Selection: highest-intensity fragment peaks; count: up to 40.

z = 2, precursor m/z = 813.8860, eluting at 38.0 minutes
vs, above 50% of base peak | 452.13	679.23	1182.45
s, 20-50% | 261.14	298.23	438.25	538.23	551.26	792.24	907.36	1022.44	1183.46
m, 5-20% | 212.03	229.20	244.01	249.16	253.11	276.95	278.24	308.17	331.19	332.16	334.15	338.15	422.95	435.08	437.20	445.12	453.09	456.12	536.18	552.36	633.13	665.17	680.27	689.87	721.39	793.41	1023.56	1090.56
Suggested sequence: IALM(ox)C(cam)DDIQVNYR, 0.99
Formula: C68H111N19O23S2; Calculated mass: 1625.7542 Da; Mass error: +2.0 ppm; Share of listed intensity explained: 65%; Backbone bonds with an ion: 9 of 12; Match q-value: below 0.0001; Neutral mass: 1625.757 Da; Order not shown by the fragments: I1-L3, Y12-R13
What each peak is: y2+ +YR (338.15), y3+ +N (452.13), y4+ +V (551.26), y5+ +Q (679.23), y6+ +I (792.24), y7+ +D (907.36), y8+ +D (1022.44), y9+ +C(cam) (1182.45), y10++ +M(ox) (665.17), b3+ +IAL (298.23), b4+ +M(ox) (445.12), y3-NH3+ (435.08), y3+ isotope (453.09), y4+ isotope (552.36), y5+ isotope (680.27), y6+ isotope (793.41), y8+ isotope (1023.56), y9+ isotope (1183.46)

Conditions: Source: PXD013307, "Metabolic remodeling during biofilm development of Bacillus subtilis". In terms of species, the sample is from Bacillus subtilis subsp. subtilis NCIB 3610 = ATCC 6051 = DSM 10. Sample details: strain: NCIB 3610; material: pellicle biofilm cells; time: 32 h. The protease here was trypsin. Precursors were fragmented using HCD. Low-resolution MS/MS; allow 0.5 m/z on fragment masses.